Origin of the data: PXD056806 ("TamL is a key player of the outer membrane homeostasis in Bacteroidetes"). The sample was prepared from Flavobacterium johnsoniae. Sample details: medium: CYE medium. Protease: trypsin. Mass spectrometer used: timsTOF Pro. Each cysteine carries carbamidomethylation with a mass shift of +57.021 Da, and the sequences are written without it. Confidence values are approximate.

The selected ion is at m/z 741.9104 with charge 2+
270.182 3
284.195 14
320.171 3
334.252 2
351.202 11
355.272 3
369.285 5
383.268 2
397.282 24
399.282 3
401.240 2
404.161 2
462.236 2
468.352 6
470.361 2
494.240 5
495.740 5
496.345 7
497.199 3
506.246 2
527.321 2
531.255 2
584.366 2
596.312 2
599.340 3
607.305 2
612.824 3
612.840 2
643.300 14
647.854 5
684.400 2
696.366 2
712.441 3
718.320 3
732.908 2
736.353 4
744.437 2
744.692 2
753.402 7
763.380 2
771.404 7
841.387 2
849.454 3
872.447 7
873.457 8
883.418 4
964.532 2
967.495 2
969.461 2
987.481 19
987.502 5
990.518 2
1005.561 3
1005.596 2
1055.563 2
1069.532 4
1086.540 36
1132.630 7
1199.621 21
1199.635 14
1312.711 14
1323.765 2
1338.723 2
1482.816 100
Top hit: GLILVDTKYEFGK - confident
Error: -4.5 ppm
Matched intensity: 74%
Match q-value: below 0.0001
Protein match: Phosphoribosylaminoimidazole-succinocarboxamide synthase (purC, A0A1J7CH74)
Residues: 194-206
Residues whose order the peaks leave open: G1-L2, Y9-E10, F11-K13
Matched peaks:
| m/z | ion |
|---|---|
| 284.195 | b3 |
| 351.202 | y3 |
| 369.285 | a4 |
| 397.282 | b4 |
| 462.236 | y4-H2O |
| 468.352 | a5 |
| 494.240 | y8^2 |
| 496.345 | b5 |
| 497.199 | int(YEFG) |
| 643.300 | y5 |
| 647.854 | y11-H2O^2 |
| 732.908 | prec-H2O^2 |
| 753.402 | y6-H2O |
| 771.404 | y6 |
| 872.447 | y7 |
| 873.457 | y7 iso1 |
| 969.461 | y8-H2O |
| 987.481 | y8 |
| 1069.532 | y9-NH3 |
| 1086.540 | y9 |
| 1132.630 | b10 |
| 1199.635 | y10 |
| 1312.711 | y11 |
| 1482.816 | prec |